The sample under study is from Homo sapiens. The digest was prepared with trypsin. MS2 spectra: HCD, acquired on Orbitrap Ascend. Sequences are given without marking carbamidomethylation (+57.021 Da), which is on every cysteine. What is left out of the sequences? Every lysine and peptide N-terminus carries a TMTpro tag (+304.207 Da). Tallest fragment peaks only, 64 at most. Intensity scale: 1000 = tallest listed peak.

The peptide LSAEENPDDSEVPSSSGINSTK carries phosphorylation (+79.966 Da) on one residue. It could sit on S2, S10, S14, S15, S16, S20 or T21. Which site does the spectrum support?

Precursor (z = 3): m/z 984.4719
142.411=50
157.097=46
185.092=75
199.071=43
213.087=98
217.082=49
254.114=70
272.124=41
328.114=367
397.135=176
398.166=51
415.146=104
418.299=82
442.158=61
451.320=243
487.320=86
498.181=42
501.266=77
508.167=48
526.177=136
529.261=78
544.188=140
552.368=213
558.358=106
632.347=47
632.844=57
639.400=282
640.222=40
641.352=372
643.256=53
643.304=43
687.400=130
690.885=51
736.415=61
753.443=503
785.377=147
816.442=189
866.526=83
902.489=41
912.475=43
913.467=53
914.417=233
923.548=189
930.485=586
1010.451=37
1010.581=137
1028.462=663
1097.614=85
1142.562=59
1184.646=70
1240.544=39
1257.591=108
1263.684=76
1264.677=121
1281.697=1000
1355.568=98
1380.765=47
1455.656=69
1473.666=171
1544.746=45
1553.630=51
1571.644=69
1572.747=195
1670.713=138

LS[Phospho]AEENPDDSEVPSSSGINSTK, with S2 as the site. Placement on S2 fits b4 at 785.377, b5 at 914.417 and b6 at 1028.462; placement on S10 does not. The signal assigned to y10 2+ at 641.352, b6 at 1028.462 and y10 at 1281.697 is compatible with S2 and not with S14. Fits S2, not S15: y10 2+ at 641.352, b6 at 1028.462 and y10 at 1281.697.

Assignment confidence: very high, 99%
What each peak is: 1281.697 y10 | 1028.462 b6 | 930.485 b6-H3PO4 | 753.443 y4 | 641.352 y10 2+ | 328.114 int PDD | 639.400 y3 | 451.320 y1 | 914.417 b5 | 552.368 y2 | 1572.747 b12-H3PO4 | 816.442 b5-H3PO4 | 923.548 y6 | 1473.666 b11-H3PO4 | 785.377 b4 | 544.188 int PDDSE | 1670.713 b12 | 1010.581 y7 | 687.400 b4-H3PO4 | 1264.677 y10-NH3 | 1257.591 b9-H3PO4 | 558.358 b3-H3PO4 | 415.146 int PDDS | 1355.568 b9 | 213.087 int PD | 487.320 b2-H3PO4 | 1097.614 y8 | 866.526 y5 | 418.299 b1 | 529.261 int PSSSGI | 1263.684 y10-H2O | 185.092 int PS | 254.114 int PSS-H2O | 1184.646 y9 | 1571.644 b11 | 736.415 y4-NH3 | 442.158 int NPDD | 1142.562 b8-H3PO4 | 632.844 y10-NH3 2+ | 643.256 int PDDSEV | 690.885 y11 2+ | 1553.630 b11-H2O | 217.082 int SE | 1380.765 y11 | 632.347 y10-H2O 2+ | 157.097 int PS-CO | 199.071 int SE-H2O | 272.124 int PSS | 1240.544 b8 | 1010.451 b6-H2O